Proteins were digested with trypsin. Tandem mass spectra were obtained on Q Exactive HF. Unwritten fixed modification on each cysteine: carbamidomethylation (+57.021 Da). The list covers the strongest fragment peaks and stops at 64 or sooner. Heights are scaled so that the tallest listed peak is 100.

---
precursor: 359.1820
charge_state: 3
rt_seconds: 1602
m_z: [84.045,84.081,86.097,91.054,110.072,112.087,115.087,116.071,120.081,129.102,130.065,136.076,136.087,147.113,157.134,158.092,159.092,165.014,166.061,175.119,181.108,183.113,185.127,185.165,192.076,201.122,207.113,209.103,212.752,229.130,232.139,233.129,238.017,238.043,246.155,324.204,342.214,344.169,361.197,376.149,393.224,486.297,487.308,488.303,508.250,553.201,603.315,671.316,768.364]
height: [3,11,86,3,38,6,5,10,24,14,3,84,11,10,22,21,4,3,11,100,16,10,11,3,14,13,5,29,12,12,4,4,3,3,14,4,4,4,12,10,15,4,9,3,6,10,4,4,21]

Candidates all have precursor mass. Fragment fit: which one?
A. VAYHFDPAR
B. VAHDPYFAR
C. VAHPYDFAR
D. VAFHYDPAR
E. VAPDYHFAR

The answer is C. b and y ions with a match: 2 for A, 4 for B, 6 for C, 2 for D and 3 for E.

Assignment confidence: secure, 99%
Fragment assignments:
| m/z | ion |
|---|---|
| 110.072 | imm H |
| 112.087 | imm R-17 |
| 120.081 | imm F |
| 136.076 | imm Y |
| 158.092 | y1-17 |
| 175.119 | y1 |
| 181.108 | internal AH-28 |
| 209.103 | internal AH |
| 229.130 | y2-17 |
| 246.155 | y2 |
| 376.149 | internal PYD |
| 393.224 | y3 |
| 508.250 | y4 |
| 671.316 | y5 |
| 768.364 | y6 |